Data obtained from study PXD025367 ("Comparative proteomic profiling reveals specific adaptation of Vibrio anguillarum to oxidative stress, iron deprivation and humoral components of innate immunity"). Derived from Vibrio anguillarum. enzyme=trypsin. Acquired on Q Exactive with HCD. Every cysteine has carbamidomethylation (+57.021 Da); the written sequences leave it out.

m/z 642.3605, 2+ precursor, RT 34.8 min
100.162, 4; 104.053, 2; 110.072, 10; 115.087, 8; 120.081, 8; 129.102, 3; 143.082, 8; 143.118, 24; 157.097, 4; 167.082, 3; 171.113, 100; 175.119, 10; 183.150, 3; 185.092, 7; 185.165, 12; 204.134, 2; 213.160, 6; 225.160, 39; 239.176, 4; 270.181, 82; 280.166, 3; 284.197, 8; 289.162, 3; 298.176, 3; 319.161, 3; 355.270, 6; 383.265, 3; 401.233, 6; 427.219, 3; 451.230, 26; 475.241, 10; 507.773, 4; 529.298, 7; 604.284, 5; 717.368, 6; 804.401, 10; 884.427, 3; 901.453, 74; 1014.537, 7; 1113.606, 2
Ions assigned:
- 175.119: y1 +R
- 289.162: y2 +N
- 475.241: y3 +W
- 604.284: y4 +E
- 717.368: y5 +L
- 804.401: y6 +S
- 901.453: y7 +P
- 451.230: y7(2+)
- 1014.537: y8 +L
- 507.773: y8(2+)
- 1113.606: y9 +V
- 171.113: b2 +VA
- 270.181: b3 +V
- 383.265: b4 +L
- 884.427: y7-17
- 143.118: a2
- 355.270: a4
- 157.097: PS-28 internal
- 167.082: PS-18 internal
- 185.092: PS internal
- 185.165: VL-28 internal
- 213.160: VL internal
- 280.166: LPS-18 internal
- 284.197: AVL internal
- 298.176: LPS internal
- 427.219: PSLE internal
Candidate: VAVLPSLEWNR 99%
PTMs: none
Calculated mass: 1282.7034 Da
Observed mass: 1282.706 Da
Order not shown by the fragments: V1-A2